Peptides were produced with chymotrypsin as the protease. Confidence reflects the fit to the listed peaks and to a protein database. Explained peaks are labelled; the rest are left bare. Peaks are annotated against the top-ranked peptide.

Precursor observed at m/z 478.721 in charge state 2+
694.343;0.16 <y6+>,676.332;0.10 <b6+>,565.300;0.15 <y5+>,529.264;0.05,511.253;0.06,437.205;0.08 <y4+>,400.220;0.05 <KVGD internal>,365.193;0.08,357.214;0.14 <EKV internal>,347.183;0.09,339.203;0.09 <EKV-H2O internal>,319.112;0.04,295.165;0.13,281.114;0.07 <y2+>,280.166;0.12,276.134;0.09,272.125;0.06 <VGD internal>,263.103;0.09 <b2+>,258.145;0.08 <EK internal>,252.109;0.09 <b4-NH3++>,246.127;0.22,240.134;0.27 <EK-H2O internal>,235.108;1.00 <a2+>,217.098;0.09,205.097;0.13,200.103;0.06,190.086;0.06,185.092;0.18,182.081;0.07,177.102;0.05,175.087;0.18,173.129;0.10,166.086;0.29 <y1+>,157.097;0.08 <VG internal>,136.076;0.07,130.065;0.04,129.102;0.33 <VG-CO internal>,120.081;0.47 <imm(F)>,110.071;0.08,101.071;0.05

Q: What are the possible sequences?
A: DFEKVGDF (secure, 99%)

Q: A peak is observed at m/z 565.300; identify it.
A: For m/z 565.300, the assignment is y5+: the last 5 residues (KVGDF), charge 1+.